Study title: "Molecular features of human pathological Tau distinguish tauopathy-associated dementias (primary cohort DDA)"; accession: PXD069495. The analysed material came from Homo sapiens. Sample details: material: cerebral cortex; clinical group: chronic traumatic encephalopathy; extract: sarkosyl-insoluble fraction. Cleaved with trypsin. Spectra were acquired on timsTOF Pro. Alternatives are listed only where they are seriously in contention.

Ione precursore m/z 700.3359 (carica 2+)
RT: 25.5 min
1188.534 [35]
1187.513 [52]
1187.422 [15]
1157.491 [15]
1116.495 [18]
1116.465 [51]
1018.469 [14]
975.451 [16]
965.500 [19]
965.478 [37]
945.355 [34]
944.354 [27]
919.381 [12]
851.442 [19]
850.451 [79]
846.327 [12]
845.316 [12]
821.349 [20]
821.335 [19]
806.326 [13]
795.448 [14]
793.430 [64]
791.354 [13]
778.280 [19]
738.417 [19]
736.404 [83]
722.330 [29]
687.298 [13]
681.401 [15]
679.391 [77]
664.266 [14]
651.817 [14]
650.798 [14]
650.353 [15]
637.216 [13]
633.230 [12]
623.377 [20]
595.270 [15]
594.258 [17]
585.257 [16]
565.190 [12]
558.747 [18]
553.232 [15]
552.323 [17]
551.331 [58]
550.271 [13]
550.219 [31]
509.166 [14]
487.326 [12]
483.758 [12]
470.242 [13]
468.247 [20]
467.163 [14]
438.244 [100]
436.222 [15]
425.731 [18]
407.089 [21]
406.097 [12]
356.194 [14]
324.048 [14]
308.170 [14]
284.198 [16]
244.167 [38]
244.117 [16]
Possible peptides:
1. VIAC[+47.9847]DGGGGALGHPK (probable)
Mods: trioxidation on C4
Mass error: +0.8 ppm
Species: Homo sapiens
Neutral mass: 1398.657 Da
Order not shown by the fragments: G9-A10, G12-H13, P14-K15
Ions assigned: {"438.24": "y4", "736.40": "y8", "850.45": "y10", "679.39": "y7", "793.43": "y9", "551.33": "y5", "1187.51": "y13", "1116.47": "y12", "244.17": "y2", "965.48": "y11", "550.22": "b5", "558.75": "y12²⁺", "425.73": "y10²⁺", "594.26": "y13²⁺", "585.26": "y13-H2O²⁺", "284.20": "b3", "664.27": "b7", "324.05": "int. C[+47.9847]DG", "308.17": "int. LGH", "650.80": "y14²⁺"}